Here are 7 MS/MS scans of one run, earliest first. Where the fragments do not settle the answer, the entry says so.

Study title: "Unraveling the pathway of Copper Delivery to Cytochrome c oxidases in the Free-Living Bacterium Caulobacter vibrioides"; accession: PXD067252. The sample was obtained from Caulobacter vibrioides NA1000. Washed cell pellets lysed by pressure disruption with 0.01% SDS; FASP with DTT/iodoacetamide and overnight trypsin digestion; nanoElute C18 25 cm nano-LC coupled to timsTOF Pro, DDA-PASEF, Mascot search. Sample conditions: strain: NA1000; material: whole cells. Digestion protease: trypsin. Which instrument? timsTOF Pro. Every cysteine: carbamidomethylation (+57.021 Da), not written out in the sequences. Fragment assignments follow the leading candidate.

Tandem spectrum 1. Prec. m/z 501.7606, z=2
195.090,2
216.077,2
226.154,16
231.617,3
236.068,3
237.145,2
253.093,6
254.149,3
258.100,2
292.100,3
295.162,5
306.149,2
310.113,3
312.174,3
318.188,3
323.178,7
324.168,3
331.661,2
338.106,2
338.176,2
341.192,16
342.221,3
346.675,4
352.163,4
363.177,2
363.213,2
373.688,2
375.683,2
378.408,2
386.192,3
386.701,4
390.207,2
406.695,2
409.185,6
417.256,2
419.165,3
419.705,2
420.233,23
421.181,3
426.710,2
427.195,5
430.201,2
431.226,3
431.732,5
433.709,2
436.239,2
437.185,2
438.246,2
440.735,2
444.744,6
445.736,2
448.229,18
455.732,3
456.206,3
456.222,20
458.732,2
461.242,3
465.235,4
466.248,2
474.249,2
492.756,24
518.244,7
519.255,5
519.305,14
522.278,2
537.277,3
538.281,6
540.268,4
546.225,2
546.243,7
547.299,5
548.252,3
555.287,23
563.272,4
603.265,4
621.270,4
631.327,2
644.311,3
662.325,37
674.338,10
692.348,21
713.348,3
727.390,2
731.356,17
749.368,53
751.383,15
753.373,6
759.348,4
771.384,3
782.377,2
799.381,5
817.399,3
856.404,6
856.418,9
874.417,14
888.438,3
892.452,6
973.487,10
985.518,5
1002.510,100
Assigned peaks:
y3: 341.192
y4: 456.222
y5: 555.287
y6: 692.348
y6++: 346.675
y7: 749.368
y8++: 431.732
b3: 254.149
b5: 448.229
b6: 547.299
b7: 662.325
b7++: 331.661
b8: 799.381
b9: 856.404
y3-NH3: 324.168
y5-H2O: 537.277
y6-H2O: 674.338
y7-H2O: 731.356
b7-H2O: 644.311
b9-H2O++: 419.705
a3: 226.154
a5: 420.233
a6: 519.305
a8: 771.384
prec-H2O++: 492.756
prec: 1002.510
internal-DH: 253.093
internal-DHG: 310.113
internal-HVD: 352.163
internal-GHVD: 409.185
Peptide: GT[-18.0106]IGHVDHGK
Match confidence: probable, 90%

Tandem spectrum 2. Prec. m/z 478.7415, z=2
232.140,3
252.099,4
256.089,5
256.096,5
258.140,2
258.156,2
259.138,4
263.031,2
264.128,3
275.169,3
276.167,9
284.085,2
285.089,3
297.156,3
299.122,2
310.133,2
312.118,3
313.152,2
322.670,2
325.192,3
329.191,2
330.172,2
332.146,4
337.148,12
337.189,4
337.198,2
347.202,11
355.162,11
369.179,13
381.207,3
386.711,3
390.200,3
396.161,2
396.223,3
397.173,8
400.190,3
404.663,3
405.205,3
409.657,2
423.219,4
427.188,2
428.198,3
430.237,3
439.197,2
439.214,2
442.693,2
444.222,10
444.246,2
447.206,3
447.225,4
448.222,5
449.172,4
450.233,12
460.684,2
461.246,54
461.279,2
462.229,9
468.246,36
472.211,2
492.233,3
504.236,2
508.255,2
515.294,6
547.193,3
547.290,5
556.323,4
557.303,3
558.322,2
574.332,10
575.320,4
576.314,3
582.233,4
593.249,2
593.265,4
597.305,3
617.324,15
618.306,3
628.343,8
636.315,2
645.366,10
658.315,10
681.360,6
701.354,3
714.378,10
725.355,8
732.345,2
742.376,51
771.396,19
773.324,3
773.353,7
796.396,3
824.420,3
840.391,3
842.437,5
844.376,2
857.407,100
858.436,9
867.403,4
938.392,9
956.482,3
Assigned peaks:
y2: 276.167
y3: 347.202
y4: 461.246
y5: 574.332
y6: 645.366
y7: 742.376
y8: 857.407
b3: 312.118
y2-H2O: 258.156
y2-NH3: 259.138
y3-H2O: 329.191
y3-NH3: 330.172
y4-NH3: 444.222
y5-H2O: 556.323
y5-NH3: 557.303
y6-NH3: 628.343
y7-NH3: 725.355
b6-NH3: 593.249
prec: 956.482
internal-DD[-18.0106]A: 284.085
internal-DD[-18.0106]AL: 397.173
Peptide: VDD[-18.0106]ALNATR
Match confidence: probable, 90%

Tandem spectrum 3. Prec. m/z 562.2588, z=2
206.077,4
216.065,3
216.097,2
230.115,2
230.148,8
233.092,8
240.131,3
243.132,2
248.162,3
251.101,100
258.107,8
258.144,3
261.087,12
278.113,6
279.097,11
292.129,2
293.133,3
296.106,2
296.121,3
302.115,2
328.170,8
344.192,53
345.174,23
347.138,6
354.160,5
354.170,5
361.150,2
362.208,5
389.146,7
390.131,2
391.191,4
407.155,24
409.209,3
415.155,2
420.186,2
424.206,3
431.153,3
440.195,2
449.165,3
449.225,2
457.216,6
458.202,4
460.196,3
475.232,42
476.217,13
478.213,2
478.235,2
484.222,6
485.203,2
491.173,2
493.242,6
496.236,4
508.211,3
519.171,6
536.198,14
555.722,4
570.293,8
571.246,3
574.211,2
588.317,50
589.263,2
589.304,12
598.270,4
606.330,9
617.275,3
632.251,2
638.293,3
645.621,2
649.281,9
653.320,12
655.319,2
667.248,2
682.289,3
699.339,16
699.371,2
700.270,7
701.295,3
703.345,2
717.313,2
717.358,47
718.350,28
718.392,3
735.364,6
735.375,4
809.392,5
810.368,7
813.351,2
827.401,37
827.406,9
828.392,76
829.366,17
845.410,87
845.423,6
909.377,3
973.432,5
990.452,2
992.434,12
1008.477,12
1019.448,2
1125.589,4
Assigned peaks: none
Peptide: not identified

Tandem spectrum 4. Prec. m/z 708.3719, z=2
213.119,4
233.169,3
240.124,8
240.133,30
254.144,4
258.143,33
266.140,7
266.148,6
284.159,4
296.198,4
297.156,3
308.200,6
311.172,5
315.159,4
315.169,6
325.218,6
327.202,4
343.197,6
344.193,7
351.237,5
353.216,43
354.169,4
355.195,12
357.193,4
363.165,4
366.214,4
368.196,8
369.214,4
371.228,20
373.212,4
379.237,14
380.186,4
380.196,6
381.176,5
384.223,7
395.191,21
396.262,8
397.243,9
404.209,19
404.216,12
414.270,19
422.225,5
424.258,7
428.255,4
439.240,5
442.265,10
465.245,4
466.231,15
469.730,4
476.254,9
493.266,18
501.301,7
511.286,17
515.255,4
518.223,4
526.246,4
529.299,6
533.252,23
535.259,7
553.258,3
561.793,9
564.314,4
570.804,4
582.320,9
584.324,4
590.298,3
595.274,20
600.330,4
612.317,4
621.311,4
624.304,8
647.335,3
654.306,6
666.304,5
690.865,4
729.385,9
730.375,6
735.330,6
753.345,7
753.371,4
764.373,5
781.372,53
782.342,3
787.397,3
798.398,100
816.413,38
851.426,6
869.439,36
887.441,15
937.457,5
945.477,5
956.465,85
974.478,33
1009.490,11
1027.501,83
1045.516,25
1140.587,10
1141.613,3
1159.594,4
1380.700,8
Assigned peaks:
y4: 404.216
y5: 533.252
y7: 729.385
y8: 816.413
y9: 887.441
y10: 974.478
y11: 1045.516
b3: 258.143
b4: 371.228
b5: 442.265
b6: 529.299
b7: 600.330
y3-H2O: 315.169
y5-H2O: 515.255
y8-H2O: 798.398
y9-H2O: 869.439
y10-H2O: 956.465
y11-H2O: 1027.501
y12-H2O: 1140.587
y12-H2O++: 570.804
y13-H2O++: 621.311
b3-H2O: 240.133
b4-H2O: 353.216
b5-H2O: 424.258
b6-H2O: 511.286
b7-H2O: 582.320
a5: 414.270
a6: 501.301
internal-ST[-18.0106]L-H2O: 266.148
internal-ST[-18.0106]L: 284.159
internal-LASA: 343.197
internal-AST[-18.0106]L: 355.195
Peptide: GVTLASAST[-18.0106]LEAEGK
Match confidence: favoured, 80%
Close rivals: GVTLASAS[-18.0106]TLEAEGK (outside chance, 10%)
These differ only in where the modification sits.

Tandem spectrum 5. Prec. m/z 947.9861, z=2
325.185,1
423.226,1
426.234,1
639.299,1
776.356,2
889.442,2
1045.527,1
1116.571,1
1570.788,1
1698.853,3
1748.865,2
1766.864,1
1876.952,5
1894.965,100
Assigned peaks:
y3: 423.226
y5: 639.299
y6: 776.356
y7: 889.442
y9: 1045.527
y10: 1116.571
y15: 1570.788
y17: 1698.853
b4: 325.185
b5: 426.234
b18: 1748.865
prec: 1894.965
Peptide: PVGATGPQAAGVIHTDFEK
Match confidence: probable, 90%

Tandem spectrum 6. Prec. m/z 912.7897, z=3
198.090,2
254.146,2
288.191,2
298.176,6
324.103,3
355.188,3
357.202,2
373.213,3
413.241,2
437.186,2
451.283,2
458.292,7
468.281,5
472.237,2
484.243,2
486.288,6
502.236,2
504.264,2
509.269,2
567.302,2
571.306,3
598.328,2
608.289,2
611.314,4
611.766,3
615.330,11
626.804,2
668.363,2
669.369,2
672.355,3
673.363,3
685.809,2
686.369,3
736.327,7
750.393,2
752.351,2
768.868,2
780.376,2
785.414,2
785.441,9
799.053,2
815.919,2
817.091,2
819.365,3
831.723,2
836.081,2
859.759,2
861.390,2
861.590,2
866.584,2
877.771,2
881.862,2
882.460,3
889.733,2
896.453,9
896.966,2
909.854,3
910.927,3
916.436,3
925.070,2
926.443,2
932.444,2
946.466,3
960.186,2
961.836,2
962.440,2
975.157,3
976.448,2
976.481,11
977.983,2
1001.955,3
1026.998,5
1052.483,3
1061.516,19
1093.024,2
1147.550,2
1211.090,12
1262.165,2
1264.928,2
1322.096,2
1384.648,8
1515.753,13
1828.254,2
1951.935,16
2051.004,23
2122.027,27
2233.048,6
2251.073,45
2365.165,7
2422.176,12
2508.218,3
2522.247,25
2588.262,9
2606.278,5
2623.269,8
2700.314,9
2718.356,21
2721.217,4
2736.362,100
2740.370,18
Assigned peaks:
y14: 1515.753
y16++: 896.453
y17: 1951.935
y17++: 976.481
y18: 2051.004
y19: 2122.027
y19++: 1061.516
y20: 2251.073
y22++: 1211.090
y23: 2522.247
y24: 2623.269
b4: 373.213
b5: 486.288
b6: 615.330
b7: 686.369
b8: 785.441
y20-H2O: 2233.048
y24-NH3: 2606.278
b3-H2O: 298.176
b5-H2O: 468.281
b7-H2O: 668.363
b24-NH3: 2588.262
a3: 288.191
a5: 458.292
prec: 2736.362
internal-IEAV: 413.241
internal-CYI: 437.186
Peptide: LTTGIEAVCYIPGEGHNLQEHSVVL
Match confidence: probable, 90%

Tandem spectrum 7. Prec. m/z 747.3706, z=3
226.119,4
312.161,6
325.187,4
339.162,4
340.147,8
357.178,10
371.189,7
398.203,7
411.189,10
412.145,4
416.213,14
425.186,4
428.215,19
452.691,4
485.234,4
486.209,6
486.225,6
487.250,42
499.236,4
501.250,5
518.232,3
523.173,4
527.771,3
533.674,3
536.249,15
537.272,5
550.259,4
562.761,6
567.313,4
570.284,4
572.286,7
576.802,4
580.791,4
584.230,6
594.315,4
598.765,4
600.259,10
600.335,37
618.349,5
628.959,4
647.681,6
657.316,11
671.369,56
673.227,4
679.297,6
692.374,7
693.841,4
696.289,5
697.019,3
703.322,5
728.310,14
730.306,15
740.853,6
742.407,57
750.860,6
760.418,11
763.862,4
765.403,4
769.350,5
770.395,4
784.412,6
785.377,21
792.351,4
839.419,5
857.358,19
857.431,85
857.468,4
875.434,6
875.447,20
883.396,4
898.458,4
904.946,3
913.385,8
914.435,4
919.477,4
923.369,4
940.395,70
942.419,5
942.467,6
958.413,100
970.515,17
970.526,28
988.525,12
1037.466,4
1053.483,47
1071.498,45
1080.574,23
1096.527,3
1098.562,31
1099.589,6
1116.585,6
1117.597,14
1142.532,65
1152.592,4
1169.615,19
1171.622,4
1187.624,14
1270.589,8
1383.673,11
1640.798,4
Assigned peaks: none
Peptide: unassigned